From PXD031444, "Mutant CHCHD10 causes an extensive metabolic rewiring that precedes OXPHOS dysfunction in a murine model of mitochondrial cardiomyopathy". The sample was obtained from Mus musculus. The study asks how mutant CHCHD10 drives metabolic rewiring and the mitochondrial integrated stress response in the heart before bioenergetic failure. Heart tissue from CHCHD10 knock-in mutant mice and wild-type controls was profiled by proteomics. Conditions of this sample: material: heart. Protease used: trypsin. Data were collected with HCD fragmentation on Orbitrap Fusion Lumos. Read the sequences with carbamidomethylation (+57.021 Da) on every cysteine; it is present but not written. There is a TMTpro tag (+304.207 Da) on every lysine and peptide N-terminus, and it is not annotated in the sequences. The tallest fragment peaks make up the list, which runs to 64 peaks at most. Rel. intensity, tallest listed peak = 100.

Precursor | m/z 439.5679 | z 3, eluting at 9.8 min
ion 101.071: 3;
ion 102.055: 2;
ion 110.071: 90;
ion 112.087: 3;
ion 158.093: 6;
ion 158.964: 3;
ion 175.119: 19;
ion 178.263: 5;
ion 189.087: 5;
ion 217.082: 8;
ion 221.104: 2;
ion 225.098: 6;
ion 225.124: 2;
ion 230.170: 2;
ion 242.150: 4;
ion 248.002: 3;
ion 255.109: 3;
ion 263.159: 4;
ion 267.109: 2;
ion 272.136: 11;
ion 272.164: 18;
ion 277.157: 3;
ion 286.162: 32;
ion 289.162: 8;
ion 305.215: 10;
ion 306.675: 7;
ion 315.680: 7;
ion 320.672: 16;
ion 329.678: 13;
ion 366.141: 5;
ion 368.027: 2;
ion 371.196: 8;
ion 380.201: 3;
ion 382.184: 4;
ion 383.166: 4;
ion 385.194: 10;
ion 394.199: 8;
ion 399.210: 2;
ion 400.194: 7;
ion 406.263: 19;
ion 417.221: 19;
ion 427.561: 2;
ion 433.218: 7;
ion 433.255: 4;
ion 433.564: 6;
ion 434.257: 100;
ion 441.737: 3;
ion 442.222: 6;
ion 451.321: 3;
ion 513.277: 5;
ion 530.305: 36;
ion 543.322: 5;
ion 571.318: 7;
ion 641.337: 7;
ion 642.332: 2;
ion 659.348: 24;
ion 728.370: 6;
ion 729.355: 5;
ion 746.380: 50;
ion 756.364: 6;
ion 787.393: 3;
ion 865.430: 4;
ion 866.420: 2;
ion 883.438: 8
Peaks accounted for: 101.071: imm Q, 102.055: imm E, 110.071: imm H, 112.087: imm R-NH3, 158.093: y1-NH3, 175.119: y1, 189.087: internal-SE-CO, 217.082: internal-SE, 225.098: internal-HS, 242.150: internal-LQ, 272.136: y2-NH3, 277.157: b2-H2O²⁺, 286.162: b2²⁺, 289.162: y2, 305.215: whole tag, 320.672: b3-H2O²⁺, 329.678: b3²⁺, 371.196: internal-ELQ, 385.194: b4-H2O²⁺, 394.199: b4²⁺, 399.210: y3-H2O, 400.194: y3-NH3, 406.263: a1, 417.221: y3, 433.218: y7-H2O²⁺, 433.564: prec-H2O³⁺, 434.257: b1, 441.737: b5-H2O²⁺, 442.222: y7²⁺, 513.277: y4-NH3, 530.305: y4, 543.322: a2, 571.318: b2, 641.337: y5-H2O, 659.348: y5, 728.370: y6-H2O, 729.355: y6-NH3, 746.380: y6, 787.393: b4, 865.430: y7-H2O, 866.420: y7-NH3, 883.438: y7
Best match: EHSELQNR, probability 99%
Modified residues: only the fixed ones | Elemental formula: C48[13C]7H90N16[15N]2O19 | Calculated monoisotopic mass: 1315.6805 Da | Error: +1.0 ppm | Intensity explained: 86% | Source protein: B-cell receptor-associated protein 29 (Bcap29, Q61334) | Position in protein: 224-231 | Organism: Mus musculus | Residues whose order the peaks leave open: none